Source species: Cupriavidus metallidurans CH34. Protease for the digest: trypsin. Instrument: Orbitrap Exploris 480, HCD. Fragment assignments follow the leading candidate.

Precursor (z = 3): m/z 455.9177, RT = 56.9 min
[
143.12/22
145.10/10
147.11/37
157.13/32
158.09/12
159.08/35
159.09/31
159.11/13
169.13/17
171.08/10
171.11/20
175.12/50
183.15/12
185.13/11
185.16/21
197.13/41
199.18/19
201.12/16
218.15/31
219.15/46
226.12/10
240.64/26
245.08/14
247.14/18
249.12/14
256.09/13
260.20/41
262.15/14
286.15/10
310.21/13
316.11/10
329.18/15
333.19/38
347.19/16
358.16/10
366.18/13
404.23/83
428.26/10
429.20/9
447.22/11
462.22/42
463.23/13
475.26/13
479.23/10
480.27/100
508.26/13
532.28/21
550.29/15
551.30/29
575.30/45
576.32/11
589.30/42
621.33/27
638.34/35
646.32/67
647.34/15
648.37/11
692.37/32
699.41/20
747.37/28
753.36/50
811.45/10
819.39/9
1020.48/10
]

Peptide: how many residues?
13 residues.

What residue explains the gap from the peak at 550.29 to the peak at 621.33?
The two peaks differ by 71.04; this matches alanine (A), residue mass 71.04.

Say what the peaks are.
147.11 [y1 +K], 218.15 [y2 +A], 347.19 [y3 +E], 462.22 [y4 +D], 575.30 [y5 +I], 185.13 [b2 +AL], 550.29 [b5 +LHN(+0.98)], 621.33 [b6 +A], 692.37 [b7 +A], 201.12 [y2-NH3], 329.18 [y3-H2O], 532.28 [b5-H2O], 157.13 [a2], 316.11 [int(DEA)], 358.16 [int(IDE)], 366.18 [int(LHN(+0.98))]

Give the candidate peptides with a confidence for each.
ALLHN(+0.98)AAVIDEAK
Confidence: good, 95%
Other contenders: nothing close

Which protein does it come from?
Dihydrolipoyl dehydrogenase (lpdA, Q1LP41), residues 167 to 179.

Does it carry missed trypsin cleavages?
Zero.

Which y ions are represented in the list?
y1, y2, y3, y4 and y5.